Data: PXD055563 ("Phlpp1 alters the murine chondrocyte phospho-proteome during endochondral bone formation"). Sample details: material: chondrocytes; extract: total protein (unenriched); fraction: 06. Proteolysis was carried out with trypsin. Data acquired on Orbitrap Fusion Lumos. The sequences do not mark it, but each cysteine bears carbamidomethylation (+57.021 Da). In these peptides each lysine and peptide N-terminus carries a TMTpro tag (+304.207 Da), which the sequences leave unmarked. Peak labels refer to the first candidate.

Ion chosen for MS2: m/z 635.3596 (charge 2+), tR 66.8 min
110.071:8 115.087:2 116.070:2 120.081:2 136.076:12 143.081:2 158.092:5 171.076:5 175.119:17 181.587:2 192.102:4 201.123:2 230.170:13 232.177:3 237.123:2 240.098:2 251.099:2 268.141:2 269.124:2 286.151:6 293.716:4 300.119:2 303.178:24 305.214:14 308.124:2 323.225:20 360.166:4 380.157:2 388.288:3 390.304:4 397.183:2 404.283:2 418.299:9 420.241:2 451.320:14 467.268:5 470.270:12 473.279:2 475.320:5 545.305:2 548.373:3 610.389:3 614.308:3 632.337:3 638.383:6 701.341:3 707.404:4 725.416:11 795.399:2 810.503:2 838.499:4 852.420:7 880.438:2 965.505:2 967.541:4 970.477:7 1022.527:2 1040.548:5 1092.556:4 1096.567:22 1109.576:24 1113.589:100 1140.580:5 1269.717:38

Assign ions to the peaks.
175.12	y1 +R
303.18	y2 +Q
545.31	y4 +LE
632.34	y5 +S
795.40	y6 +Y
852.42	y7 +G
418.30	b1 +L
475.32	b2 +G
638.38	b3 +Y
725.42	b4 +S
838.50	b5 +L
967.54	b6 +E
158.09	y1-NH3
286.15	y2-NH3
707.40	b4-H2O
390.30	a1
610.39	a3
810.50	a5
1269.72	p
308.12	internal GYS
136.08	imm Y
305.21	whole tag

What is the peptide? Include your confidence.
LGYSLEQR
Estimated confidence: 0.99

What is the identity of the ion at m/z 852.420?
m/z 852.420 is due to y7, that is, the last 7 residues (GYSLEQR), charge 1+.